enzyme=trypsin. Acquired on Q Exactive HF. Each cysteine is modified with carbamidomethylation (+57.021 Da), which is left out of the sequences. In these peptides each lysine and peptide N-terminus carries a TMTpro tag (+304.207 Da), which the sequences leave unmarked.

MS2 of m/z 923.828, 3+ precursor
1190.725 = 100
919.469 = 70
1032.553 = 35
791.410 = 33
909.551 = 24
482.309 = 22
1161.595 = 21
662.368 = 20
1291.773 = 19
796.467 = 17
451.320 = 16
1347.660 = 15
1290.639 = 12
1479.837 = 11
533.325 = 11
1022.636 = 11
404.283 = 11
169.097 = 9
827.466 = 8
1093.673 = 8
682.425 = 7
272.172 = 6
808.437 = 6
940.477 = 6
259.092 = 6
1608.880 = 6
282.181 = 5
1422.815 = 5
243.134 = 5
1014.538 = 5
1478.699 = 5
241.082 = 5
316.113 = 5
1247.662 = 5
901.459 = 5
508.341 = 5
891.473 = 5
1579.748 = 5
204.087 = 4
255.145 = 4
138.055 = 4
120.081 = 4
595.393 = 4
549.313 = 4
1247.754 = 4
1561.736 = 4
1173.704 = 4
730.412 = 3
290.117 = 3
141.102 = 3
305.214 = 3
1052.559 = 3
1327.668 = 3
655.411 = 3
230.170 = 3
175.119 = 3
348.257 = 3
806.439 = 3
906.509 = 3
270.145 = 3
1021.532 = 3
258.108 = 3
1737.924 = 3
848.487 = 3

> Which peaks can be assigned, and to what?
- 175.119: y1 +R
- 272.172: y2 +P
- 482.309: y4 +PL
- 595.393: y5 +L
- 682.425: y6 +S
- 796.467: y7 +N
- 909.551: y8 +L
- 1022.636: y9 +I
- 1093.673: y10 +A
- 1190.725: y11 +P
- 1291.773: y12 +T
- 1422.815: y13 +M
- 1479.837: y14 +G
- 1608.880: y15 +E
- 1737.924: y16 +E
- 404.283: b1 +V
- 533.325: b2 +E
- 662.368: b3 +E
- 791.410: b4 +E
- 919.469: b5 +Q
- 1032.553: b6 +L
- 1161.595: b7 +E
- 1290.639: b8 +E
- 1347.660: b9 +G
- 1478.699: b10 +M
- 1579.748: b11 +T
- 255.145: y2-NH3
- 1173.704: y11-NH3
- 901.459: b5-H2O
- 1014.538: b6-H2O
- 1561.736: b11-H2O
- 891.473: a5
- 141.102: int(PA-CO)
- 169.097: int(PA)
- 241.082: int(EE-H2O)
- 243.134: int(LE)
- 258.108: int(EQ)
- 259.092: int(EE)
- 270.145: int(TPA)
- 282.181: int(PAI)
- 290.117: int(GMT)
- 316.113: int(EEG)
- 305.214: cleaved tag

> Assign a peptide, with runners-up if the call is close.
VEEEQLEEGMTPAILNSLPLPR (confidence 0.99)

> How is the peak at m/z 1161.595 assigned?
That peak, m/z 1161.595, is b7: the first 7 residues (VEEEQLE), charge 1+.

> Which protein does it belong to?
Sodium/calcium exchanger 3 (Slc8a3, P70549), residues 489 to 510.

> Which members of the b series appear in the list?
b1, b2, b3, b4, b5, b6, b7, b8, b9, b10 and b11.

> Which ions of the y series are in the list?
y1, y2, y4, y5, y6, y7, y8, y9, y10, y11, y12, y13, y14, y15 and y16.